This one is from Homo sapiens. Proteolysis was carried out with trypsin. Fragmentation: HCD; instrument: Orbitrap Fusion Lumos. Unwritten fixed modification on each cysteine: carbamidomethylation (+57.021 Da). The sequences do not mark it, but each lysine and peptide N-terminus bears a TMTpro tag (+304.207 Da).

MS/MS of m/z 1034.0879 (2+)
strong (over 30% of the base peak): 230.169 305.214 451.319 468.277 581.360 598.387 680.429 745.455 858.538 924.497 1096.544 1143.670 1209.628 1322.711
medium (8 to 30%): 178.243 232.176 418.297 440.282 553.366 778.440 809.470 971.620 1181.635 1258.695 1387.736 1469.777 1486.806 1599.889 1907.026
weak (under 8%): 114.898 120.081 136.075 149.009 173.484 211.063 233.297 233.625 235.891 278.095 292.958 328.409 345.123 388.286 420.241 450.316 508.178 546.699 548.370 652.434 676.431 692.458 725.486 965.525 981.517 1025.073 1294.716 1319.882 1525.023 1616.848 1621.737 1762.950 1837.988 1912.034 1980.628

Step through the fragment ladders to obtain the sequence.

The precursor at m/z 1034.0879 with charge 2+ has a neutral mass of 2066.161 Da.

y-ion ladder, read starting at the C-terminus, from H2O plus a proton (19.018):
y1 451.319: +432.301 = K(+304.21)
y2 598.387: +147.068 = F
y3 745.455: +147.068 = F
y4 858.538: +113.083 = L/I
y5 971.620: +113.082 = L/I
y7 1143.670: +172.050 = a mass that would fit D + G
y8 1258.695: +115.025 = D
y9 1387.736: +129.041 = E
y10 1486.806: +99.070 = V
y11 1599.889: +113.083 = L/I
Final y -> MH+: 467.28 = Y with the terminal +304.21

b ladder (N-terminus first), start = proton (1.007):
b1 468.277: +467.270 = Y with the terminal +304.21
b2 581.360: +113.083 = L/I
b3 680.429: +99.069 = V
b4 809.470: +129.041 = E
b5 924.497: +115.027 = D
b6 981.517: +57.020 = G
b7 1096.544: +115.027 = D
b8 1209.628: +113.084 = L/I
b9 1322.711: +113.083 = L/I
b10 1469.777: +147.066 = F
b11 1616.848: +147.071 = F
Last b ion to whole peptide (MH+, less water): 432.31 = K(+304.21)

The peptide comes out as YIVEDGDIIFFK, calculated mass 2066.159 Da. Caveat: nothing in these steps tells L from I.

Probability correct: 99%
Peak labels: y1 (451.319) | y2 (598.387) | y3 (745.455) | y4 (858.538) | y5 (971.620) | y7 (1143.670) | y8 (1258.695) | y9 (1387.736) | y10 (1486.806) | y11 (1599.889) | b1 (468.277) | b2 (581.360) | b3 (680.429) | b4 (809.470) | b5 (924.497) | b6 (981.517) | b7 (1096.544) | b8 (1209.628) | b9 (1322.711) | b10 (1469.777) | b11 (1616.848) | a1 (440.282) | a2 (553.366) | a3 (652.434) | a8 (1181.635) | a9 (1294.716) | prec-H2O²⁺ (1025.073) | imm(F) (120.081) | imm(Y) (136.075) | intact tag (305.214)